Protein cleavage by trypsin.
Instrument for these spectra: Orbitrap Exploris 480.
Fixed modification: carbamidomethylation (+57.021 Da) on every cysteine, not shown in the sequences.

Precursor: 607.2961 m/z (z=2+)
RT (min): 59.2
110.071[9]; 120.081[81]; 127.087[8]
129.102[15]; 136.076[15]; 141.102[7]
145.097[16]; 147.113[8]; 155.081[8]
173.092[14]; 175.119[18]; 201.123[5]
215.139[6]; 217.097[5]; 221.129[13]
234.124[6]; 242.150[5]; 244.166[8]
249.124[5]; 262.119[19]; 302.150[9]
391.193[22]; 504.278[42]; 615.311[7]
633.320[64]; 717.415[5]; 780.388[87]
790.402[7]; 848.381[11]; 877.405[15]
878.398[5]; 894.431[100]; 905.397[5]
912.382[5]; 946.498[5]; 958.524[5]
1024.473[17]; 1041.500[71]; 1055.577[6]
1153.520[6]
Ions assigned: 175.119 is y1, 391.193 is y3, 504.278 is y4, 633.320 is y5, 780.388 is y6, 894.431 is y7, 1041.500 is y8, 173.092 is b2, 615.311 is y5-H2O, 877.405 is y7-NH3, 1024.473 is y8-NH3, 155.081 is b2-H2O, 302.150 is b3-H2O, 145.097 is a2, 201.123 is int(IS), 221.129 is int(TF-CO), 234.124 is int(FN-CO), 249.124 is int(TF), 262.119 is int(FN), 120.081 is imm(F)
Suggested sequence: ATFNFEISER, 99%
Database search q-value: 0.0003
Precursor neutral mass: 1212.578 Da
Order not fixed by the main ion series: A1-T2, S8-E9